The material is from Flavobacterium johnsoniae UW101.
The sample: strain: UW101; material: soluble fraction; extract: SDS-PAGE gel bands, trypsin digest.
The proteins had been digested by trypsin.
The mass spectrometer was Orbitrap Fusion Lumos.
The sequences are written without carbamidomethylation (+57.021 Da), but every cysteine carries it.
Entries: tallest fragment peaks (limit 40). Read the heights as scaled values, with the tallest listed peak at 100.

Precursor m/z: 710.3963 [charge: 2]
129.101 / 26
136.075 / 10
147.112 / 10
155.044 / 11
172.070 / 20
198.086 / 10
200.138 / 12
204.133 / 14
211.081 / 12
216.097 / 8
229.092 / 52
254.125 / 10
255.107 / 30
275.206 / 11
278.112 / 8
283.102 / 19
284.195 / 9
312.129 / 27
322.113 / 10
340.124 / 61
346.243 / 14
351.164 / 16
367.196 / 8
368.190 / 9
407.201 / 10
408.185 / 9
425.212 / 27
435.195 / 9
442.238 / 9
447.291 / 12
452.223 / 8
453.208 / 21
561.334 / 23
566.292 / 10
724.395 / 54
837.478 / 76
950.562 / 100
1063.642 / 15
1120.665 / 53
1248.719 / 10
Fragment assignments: y1-H2O (129.101), Y immonium (136.075), y1 (147.112), b2-NH3 (155.044), b2 (172.070), internal NT-H2O (198.086), internal AK (200.138), b3-H2O (211.081), internal NT (216.097), b3 (229.092), y2 (275.206), internal YN (278.112), b4-NH3 (283.102), internal GIL (284.195), b5-NH3 (340.124), y3 (346.243), y4 (447.291), b6-H2O (452.223), b6-NH3 (453.208), y5 (561.334), b7-NH3 (566.292), y6 (724.395), y7 (837.478), y8 (950.562), y9 (1063.642), y10 (1120.665), y12 (1248.719)
Call: GNGAGILLYNTAKK (confidence 0.98)
Modifications: none; Calculated monoisotopic mass: 1418.7882 Da; Explained intensity: 78%; Cleavages seen: 12 of 13; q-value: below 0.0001; From protein: GDP-mannose pyrophosphatase (Fjoh_2220, A5FHR2); Position in protein: 47-60; Protein's organism: Flavobacterium johnsoniae; Observed mass: 1418.778 Da